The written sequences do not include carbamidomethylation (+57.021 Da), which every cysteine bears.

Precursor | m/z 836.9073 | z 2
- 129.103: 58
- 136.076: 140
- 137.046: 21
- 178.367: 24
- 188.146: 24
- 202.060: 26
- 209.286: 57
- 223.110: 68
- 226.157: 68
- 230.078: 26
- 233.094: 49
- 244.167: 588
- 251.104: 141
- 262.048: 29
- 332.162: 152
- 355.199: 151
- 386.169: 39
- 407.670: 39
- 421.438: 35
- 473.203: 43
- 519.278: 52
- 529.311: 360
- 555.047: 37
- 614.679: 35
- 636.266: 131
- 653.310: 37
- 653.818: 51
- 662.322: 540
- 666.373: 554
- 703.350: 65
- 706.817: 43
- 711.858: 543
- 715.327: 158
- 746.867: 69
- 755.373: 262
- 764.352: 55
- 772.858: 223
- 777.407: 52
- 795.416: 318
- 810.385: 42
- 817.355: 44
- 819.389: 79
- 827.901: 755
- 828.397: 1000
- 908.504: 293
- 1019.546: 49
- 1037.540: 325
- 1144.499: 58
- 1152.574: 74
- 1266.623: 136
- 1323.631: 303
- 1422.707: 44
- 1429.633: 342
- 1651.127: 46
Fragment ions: y2+ +PK = 244.167; y4+ +RE = 529.311; y5+ +H = 666.373; y6+ +E = 795.416; y7+ +L = 908.504; y8+ +E = 1037.540; y8++ = 519.278; y9+ +D = 1152.574; y10+ +N = 1266.623; y11+ +G = 1323.631; y11++ = 662.322; y12+ +V = 1422.707; y12++ = 711.858; y13++ +S = 755.373; b2+ +YS = 251.104; b6+ = 636.266; b10+ = 1144.499; b12+ +RE = 1429.633; b12++ = 715.327; y1-H2O+ = 129.103; y2-H2O+ = 226.157; y3-H2O+ = 355.199; y6-H2O+ = 777.407; y12-NH3++ = 703.350; y13-NH3++ = 746.867; b2-H2O+ = 233.094; b3-H2O+ = 332.162; b12-NH3++ = 706.817; a2+ = 223.110; prec-H2O++ = 827.901; prec-NH3++ = 828.397; int(ND) = 230.078; int(VGND) = 386.169; imm. Y = 136.076
Putative peptide: YSVGNDELEHREPK
Reliability: 0.99
Modified residues: none | Calculated mass: 1671.7853 Da | Mass error: +8.8 ppm | Matched intensity: 89% | Bond coverage: 11 of 13 | Protein: Sterile alpha motif domain-containing protein 15 (SAMD15, Q9P1V8) | Organism: Homo sapiens | Order not fixed by the main ion series: R11-E12, P13-K14

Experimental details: The analysed material came from Homo sapiens. The proteins underwent trypsin digestion. Ions fragmented via HCD.